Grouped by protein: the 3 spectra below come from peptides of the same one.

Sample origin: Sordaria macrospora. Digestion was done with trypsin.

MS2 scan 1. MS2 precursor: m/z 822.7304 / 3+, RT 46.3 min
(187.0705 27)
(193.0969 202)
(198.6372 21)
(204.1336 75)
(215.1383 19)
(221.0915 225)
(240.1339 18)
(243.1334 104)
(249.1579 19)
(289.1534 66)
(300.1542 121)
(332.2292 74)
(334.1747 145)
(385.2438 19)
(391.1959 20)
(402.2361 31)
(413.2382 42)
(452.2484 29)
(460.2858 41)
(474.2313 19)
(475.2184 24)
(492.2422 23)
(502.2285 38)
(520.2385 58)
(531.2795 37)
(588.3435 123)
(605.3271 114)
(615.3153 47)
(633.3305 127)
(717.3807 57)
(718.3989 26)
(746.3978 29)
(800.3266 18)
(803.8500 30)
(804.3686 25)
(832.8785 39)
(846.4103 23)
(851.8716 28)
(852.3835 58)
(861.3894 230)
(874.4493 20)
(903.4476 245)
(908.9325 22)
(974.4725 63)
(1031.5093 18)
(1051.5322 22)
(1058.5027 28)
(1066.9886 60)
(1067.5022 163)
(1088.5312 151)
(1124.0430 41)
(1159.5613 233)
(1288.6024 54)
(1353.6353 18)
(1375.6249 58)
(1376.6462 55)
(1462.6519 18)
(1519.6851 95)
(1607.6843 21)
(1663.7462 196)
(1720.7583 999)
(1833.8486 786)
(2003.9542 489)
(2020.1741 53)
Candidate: GYLEGLLGGSGSSEAGQGEEGAQKGK
Chance of being right: 99%
Peak identities: y2 (204.1336), y3 (332.2292), y4 (460.2858), y6 (588.3435), y7 (717.3807), y9 (903.4476), y10 (1031.5093), y11 (1088.5312), y12 (1159.5613), y13 (1288.6024), y14 (1375.6249), y15 (1462.6519), y16 (1519.6851), y18 (1663.7462), y19 (1720.7583), y20 (1833.8486), y22 (2003.9542), y23(2+) (1066.9886), b2 (221.0915), b3 (334.1747), b5 (520.2385), b6 (633.3305), b7 (746.3978), y19-H2O(2+) (851.8716), y19-NH3(2+) (852.3835), y23-NH3(2+) (1058.5027), b5-H2O (502.2285), b6-H2O (615.3153), a2 (193.0969), a5 (492.2422), a6 (605.3271), int EG (187.0705), int LE-CO (215.1383), int LE (243.1334), int LEG (300.1542), int LEGL (413.2382)

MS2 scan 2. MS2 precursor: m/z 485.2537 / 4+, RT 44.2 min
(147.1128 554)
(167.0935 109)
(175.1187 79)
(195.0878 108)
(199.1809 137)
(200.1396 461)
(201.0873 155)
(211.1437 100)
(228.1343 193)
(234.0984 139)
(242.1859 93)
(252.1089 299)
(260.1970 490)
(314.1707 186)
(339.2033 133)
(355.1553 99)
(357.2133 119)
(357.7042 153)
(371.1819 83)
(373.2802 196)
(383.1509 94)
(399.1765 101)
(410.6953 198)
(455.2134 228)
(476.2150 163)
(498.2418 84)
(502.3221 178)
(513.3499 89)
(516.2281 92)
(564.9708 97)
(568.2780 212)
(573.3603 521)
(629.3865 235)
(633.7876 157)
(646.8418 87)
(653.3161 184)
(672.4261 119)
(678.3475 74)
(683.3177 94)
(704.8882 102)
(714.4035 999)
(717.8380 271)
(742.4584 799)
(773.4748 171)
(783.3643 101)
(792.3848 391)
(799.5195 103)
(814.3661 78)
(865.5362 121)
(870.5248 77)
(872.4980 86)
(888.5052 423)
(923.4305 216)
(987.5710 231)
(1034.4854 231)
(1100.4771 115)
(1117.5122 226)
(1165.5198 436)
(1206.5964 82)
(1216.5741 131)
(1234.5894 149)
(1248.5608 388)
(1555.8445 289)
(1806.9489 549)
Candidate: MGGHFVQGHVDTVAEIIK
Chance of being right: 99%
Peak identities: y1 (147.1128), y2 (260.1970), y3 (373.2802), y4 (502.3221), y5 (573.3603), y6 (672.4261), y7 (773.4748), y8 (888.5052), y9 (987.5710), y13(2+) (704.8882), y14 (1555.8445), y15(3+) (564.9708), y17 (1806.9489), b4 (383.1509), b8 (814.3661), b9(2+) (476.2150), b11 (1165.5198), b12(2+) (633.7876), b13(2+) (683.3177), b15(2+) (783.3643), y2-H2O (242.1859), y12-NH3(2+) (646.8418), b8-NH3(2+) (399.1765), b12-H2O (1248.5608), a4 (355.1553), int GH-CO (167.0935), int GH (195.0878), int VQ-CO (200.1396), int AE (201.0873), int VQ (228.1343), int GGH (252.1089), int AEI (314.1707)

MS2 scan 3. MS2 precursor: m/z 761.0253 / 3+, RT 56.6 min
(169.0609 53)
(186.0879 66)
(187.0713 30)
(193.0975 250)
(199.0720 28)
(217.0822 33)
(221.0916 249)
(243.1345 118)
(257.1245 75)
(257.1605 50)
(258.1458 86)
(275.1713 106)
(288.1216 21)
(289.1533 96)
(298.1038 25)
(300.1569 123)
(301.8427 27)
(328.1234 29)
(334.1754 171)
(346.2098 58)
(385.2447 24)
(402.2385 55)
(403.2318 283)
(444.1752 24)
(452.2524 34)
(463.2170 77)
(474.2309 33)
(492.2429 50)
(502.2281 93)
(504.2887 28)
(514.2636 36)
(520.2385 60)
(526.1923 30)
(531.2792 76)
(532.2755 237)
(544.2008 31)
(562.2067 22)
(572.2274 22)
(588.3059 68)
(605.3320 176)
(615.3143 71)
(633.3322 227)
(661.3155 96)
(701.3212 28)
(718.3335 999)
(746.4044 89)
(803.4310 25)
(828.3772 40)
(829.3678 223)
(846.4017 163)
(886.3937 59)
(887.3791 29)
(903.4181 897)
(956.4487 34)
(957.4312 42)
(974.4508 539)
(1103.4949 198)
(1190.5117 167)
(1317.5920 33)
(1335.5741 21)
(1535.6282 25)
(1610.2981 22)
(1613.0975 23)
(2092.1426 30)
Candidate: GYLEGLLGGSGSSEAGQGEEGAQK
Chance of being right: 99%
Peak identities: y2 (275.1713), y3 (346.2098), y4 (403.2318), y5 (532.2755), y6 (661.3155), y7 (718.3335), y8 (846.4017), y9 (903.4181), y10 (974.4508), y11 (1103.4949), y12 (1190.5117), y17 (1535.6282), b2 (221.0916), b3 (334.1754), b4 (463.2170), b5 (520.2385), b6 (633.3322), b7 (746.4044), b8 (803.4310), y2-H2O (257.1605), y2-NH3 (258.1458), y5-H2O (514.2636), y7-NH3 (701.3212), y8-H2O (828.3772), y8-NH3 (829.3678), y9-NH3 (886.3937), y10-H2O (956.4487), y10-NH3 (957.4312), b5-H2O (502.2281), b6-H2O (615.3143), a2 (193.0975), a5 (492.2429), a6 (605.3320), int EG-H2O (169.0609), int GQ (186.0879), int EG (187.0713), int SE-H2O (199.0720), int SE (217.0822), int LE (243.1345), int AGQ (257.1245), int LEG (300.1569), int QGEE (444.1752)

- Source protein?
  Riboflavin synthase (SMACR_05191, A0A8S8ZVS3).

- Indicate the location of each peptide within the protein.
  MGGHFVQGHVDTVAEIIK (103-120), GYLEGLLGGSGSSEAGQGEEGAQK (208-231), GYLEGLLGGSGSSEAGQGEEGAQKGK (208-233).

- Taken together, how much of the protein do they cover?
  Coverage: 44 of 250 residues, 18%.